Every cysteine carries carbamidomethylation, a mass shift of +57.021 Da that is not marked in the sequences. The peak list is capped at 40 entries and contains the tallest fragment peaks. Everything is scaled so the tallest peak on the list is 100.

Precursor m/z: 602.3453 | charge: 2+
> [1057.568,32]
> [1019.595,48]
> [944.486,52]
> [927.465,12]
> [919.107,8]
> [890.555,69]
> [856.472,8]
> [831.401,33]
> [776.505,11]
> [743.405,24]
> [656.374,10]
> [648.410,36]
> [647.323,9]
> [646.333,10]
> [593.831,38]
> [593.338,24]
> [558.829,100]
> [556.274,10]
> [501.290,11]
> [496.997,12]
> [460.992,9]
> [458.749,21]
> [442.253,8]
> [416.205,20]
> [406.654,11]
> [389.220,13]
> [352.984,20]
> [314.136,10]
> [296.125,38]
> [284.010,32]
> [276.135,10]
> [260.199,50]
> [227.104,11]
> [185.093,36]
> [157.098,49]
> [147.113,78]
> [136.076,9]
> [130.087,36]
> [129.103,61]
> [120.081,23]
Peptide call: SPENKFQIIK
How sure: confident
Backbone bonds with an ion: 8 of 9; Protein: Nuclear factor interleukin-3-regulated protein (NFIL3, Q16649); Precursor neutral mass: 1202.676 Da
Identified fragments: 558.829: y9 2+, 147.113: y1, 890.555: y7, 129.103: y1-H2O, 944.486: b8, 260.199: y2, 157.098: a2, 1019.595: y8, 296.125: b3-H2O, 593.831: precursor-NH3 2+, 130.087: y1-NH3, 185.093: b2, 648.410: y5, 831.401: b7, 1057.568: b9, 593.338: precursor-H2O 2+, 120.081: F immonium, 416.205: b7 2+, 389.220: int FQI, 927.465: b8-NH3, 227.104: int PE, 501.290: y8-H2O 2+, 776.505: y6, 314.136: b3, 276.135: int FQ, 556.274: b5

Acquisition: The material is from Homo sapiens. The protease used was trypsin. Fragmentation = HCD.